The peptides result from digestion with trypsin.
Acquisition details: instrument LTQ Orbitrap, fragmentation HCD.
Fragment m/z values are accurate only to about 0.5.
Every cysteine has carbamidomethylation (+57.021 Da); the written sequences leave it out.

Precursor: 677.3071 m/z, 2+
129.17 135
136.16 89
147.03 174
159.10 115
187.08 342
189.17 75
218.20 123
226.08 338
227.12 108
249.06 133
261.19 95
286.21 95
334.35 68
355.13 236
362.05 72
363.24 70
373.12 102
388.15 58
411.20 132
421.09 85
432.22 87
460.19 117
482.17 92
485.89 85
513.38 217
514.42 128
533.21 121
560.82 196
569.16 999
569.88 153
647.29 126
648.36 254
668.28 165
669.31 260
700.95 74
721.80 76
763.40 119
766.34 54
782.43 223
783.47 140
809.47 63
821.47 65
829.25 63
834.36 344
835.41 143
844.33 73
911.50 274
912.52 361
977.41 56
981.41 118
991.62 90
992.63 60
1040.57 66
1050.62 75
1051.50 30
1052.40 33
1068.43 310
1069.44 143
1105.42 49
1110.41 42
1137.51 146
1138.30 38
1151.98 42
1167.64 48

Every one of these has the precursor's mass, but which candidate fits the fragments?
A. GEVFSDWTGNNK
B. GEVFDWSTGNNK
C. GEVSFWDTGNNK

Final answer: C, GEVSFWDTGNNK. Per candidate, the matched b and y ions number 11 for A, 10 for B and 13 for C.

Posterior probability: 99%
Labelled peaks: 834.36 (y7), 187.08 (b2), 1068.43 (y9), 648.36 (y6), 355.13 (b4-H2O), 147.03 (y1), 668.28 (p-H2O²⁺), 835.41 (y7 iso1), 1069.44 (y9 iso1), 129.17 (y1-H2O), 533.21 (y5), 981.41 (y8), 373.12 (b4), 286.21 (b3), 261.19 (y2), 432.22 (y4), 821.47 (b7), 1167.64 (y10)